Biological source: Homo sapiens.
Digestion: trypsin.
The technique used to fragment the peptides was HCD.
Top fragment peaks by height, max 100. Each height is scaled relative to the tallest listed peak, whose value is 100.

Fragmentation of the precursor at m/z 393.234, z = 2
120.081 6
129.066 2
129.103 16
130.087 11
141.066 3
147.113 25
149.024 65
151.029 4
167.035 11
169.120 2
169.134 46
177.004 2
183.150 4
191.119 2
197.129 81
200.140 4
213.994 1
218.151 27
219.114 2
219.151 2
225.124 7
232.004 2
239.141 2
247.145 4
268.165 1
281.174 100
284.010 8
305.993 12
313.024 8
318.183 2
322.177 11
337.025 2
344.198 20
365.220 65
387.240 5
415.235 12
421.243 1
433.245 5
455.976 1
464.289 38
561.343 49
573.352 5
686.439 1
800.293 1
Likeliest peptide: (-17.03)-QLPVFAK
Assignment confidence: secure, 99%
Chemical formula: C39H60N8O9 | Backbone bonds with an ion: 5 of 6 | Protein: Uncharacterized protein C1orf94 (C1orf94, Q6P1W5) | Protein's organism: Homo sapiens | Stretches of unproven order: Q1-L2
Matched peaks: imm. F at 120.08 | y1-H2O at 129.10 | y1-NH3 at 130.09 | y1 at 147.11 | internal FA-CO at 191.12 | a2 at 197.13 | y2-H2O at 200.14 | y2 at 218.15 | internal FA at 219.11 | internal VF-CO at 219.15 | b2 at 225.12 | internal VF at 247.15 | y5++ at 281.17 | internal VFA at 318.18 | b3 at 322.18 | internal PVF at 344.20 | y3 at 365.22 | internal PVFA at 415.24 | b4 at 421.24 | y4 at 464.29 | y5 at 561.34